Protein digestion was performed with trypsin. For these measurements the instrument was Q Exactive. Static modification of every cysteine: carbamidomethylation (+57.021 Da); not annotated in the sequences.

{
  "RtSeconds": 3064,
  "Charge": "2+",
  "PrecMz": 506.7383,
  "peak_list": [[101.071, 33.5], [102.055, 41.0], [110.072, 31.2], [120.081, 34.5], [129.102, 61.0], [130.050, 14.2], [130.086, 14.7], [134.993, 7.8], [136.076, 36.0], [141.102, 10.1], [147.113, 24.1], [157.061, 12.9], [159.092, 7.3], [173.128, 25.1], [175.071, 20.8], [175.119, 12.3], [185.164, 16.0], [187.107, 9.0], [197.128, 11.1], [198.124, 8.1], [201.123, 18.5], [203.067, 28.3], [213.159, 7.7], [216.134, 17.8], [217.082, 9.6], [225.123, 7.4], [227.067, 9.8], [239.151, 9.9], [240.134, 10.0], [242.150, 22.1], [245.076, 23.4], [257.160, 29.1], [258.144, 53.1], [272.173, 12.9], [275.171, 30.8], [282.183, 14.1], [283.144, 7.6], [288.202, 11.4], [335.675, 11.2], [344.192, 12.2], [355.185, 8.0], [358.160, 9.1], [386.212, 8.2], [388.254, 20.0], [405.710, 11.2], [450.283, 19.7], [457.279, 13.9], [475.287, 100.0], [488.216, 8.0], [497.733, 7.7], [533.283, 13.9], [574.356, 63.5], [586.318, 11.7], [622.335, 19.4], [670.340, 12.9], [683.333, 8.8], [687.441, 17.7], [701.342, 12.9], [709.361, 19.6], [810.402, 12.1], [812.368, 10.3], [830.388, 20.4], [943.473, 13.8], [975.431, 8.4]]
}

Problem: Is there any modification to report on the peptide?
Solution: None to report.

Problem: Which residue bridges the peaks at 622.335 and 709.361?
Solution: The step is 87.026; serine (S) has residue mass 87.032 and matches it.

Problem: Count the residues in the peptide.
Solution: Residues: 9.

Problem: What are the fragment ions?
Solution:
imm F: 120.081
y1-H2O: 129.102
y1-NH3: 130.086
y1: 147.113
a2: 175.071
b2: 203.067
y6²⁺: 355.185
y7²⁺: 405.710
y3: 450.283
precursor-H2O²⁺: 497.733
y5: 622.335
y6: 709.361
y7: 810.402

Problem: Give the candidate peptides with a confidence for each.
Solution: SDTSGDFRK - 0.99

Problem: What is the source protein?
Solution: Annexin A13 (ANXA13, P27216), residues 301 to 309 (other genes whose proteins hold it: 2).

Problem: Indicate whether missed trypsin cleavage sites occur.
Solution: 1 left uncut: after R8.

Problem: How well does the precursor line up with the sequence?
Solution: Compared with the calculated m/z (506.7383), the error amounts to -0.1 ppm.